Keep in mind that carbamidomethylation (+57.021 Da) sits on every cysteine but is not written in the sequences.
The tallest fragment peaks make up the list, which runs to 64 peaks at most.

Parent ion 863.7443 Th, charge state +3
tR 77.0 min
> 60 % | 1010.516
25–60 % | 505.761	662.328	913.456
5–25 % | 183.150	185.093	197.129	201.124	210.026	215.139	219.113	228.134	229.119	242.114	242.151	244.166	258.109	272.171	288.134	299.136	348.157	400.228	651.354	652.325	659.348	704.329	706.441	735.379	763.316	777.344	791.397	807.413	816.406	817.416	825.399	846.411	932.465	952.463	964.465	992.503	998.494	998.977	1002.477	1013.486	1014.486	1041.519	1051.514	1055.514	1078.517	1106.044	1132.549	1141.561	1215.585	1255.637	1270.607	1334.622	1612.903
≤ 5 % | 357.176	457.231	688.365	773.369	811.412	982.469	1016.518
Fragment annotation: 185.09 -> int PS | 201.12 -> int EV-CO | 219.11 -> b2 | 229.12 -> int EV | 242.15 -> int QI | 258.11 -> int EQ | 299.14 -> int PSN | 348.16 -> b3 | 357.18 -> int VEQ | 457.23 -> y9^2 | 505.76 -> y10^2 | 704.33 -> b6 | 816.41 -> y8 | 817.42 -> b7 | 913.46 -> y9 | 992.50 -> y10-H2O | 998.49 -> y19-H2O^2 | 998.98 -> y19-NH3^2 | 1010.52 -> y10 | 1132.55 -> b10-H2O | 1141.56 -> y11 | 1334.62 -> b12
Rank 1: FAEVEQIAFDPSNMPPGIEASPDK (good)
PTMs: none; Formula: C115H173N27O39S; Mass error: +0.2 ppm; Share of listed intensity explained: 50%; Protein: Catalase (CAT, P04040); Location: 326-349; Protein's organism: Homo sapiens; Order taken from the database: F1-A2, V4-Q6, A8-S12, G17-K24

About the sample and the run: The material is from Homo sapiens. The sample: material: lung tissue; clinical group: adjacent non-malignant lung tissue; method: nanoLC-MS/MS, Q Exactive Plus, data-dependent, label-free. Method used for fragmentation: HCD.